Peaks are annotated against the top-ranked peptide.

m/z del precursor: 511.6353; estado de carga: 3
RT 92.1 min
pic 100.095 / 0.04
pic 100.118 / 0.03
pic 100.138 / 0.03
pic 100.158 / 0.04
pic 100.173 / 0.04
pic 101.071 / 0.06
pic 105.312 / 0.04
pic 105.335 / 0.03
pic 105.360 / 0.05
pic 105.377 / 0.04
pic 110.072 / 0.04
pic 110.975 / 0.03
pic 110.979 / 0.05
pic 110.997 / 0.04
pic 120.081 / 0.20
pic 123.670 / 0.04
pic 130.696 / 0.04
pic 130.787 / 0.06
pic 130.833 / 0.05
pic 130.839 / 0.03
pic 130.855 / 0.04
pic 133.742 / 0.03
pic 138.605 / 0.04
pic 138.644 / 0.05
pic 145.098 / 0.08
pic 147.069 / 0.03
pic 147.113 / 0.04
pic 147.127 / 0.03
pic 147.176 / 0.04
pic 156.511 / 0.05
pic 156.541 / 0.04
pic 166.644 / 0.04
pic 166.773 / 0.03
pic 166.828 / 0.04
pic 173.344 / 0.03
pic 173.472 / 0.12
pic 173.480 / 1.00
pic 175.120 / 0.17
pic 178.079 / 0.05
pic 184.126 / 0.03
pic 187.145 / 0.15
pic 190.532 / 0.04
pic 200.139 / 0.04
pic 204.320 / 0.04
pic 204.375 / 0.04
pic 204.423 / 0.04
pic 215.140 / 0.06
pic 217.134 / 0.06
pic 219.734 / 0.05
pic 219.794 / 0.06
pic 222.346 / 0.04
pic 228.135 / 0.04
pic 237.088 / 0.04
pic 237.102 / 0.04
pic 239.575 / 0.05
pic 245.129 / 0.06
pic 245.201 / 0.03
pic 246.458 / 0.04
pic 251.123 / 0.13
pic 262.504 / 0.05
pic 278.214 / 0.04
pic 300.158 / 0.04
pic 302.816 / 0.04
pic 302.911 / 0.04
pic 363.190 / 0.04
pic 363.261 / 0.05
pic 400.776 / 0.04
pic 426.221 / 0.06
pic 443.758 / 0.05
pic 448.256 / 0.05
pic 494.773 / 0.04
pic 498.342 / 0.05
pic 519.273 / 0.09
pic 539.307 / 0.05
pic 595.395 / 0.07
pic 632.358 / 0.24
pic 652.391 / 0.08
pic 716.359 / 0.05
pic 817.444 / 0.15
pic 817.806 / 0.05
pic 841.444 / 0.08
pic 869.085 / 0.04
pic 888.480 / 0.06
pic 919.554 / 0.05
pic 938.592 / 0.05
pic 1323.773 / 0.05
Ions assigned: 175.12 (y1) | 652.39 (y5) | 145.10 (a2) | 426.22 (y3) | 539.31 (y4) | 919.55 (y8) | 110.07 (immonium H)
Proposed peptide: TALNLTGPILINHR (strong, 90%)
PTMs: none | Precursor mass error: +0.4 ppm | Share of listed intensity explained: 9% | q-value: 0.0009 | From protein: Flagellar assembly factor FliW (fliW, Q72EP7) | Residues: 111-124 | Protein's organism: Nitratidesulfovibrio vulgaris | Order not fixed by the main ion series: T1-T6, G7-I9, N12-H13
Probably mixed in: TLADPFAGQLNMVR, charge 3, m/z 511.60; its peaks: 215.14 (b2) | 519.27 (y4) | 632.36 (y5) | 716.36 (b7) | 888.48 (y8)

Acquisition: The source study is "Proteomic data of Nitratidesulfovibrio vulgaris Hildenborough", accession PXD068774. The sample analysed here came from Nitratidesulfovibrio vulgaris str. Hildenborough. The study examines how the sulfonamide antibiotic sulfamethoxazole (SMX) affects the physiology and proteome of the sulfate-reducing bacterium Nitratidesulfovibrio vulgaris Hildenborough, which transforms SMX anaerobically. Triplicate cultures grown on hydrogen plus acetate with sulfate, with or without 100 µM SMX, and SMX cultures grown with lactate and sulfate were harvested in stationary phase for label-free shotgun proteomics. Sample conditions: strain: Hildenborough DSM 644; material: whole cell pellet; treatment: no sulfamethoxazole; dose: 0 µM; medium: hydrogen, acetate, sulfate; time: day 31, late stationary phase; extract: tryptic digest of crude extract. The proteins underwent trypsin digestion. Mass spectrometer Orbitrap Fusion, fragmentation HCD.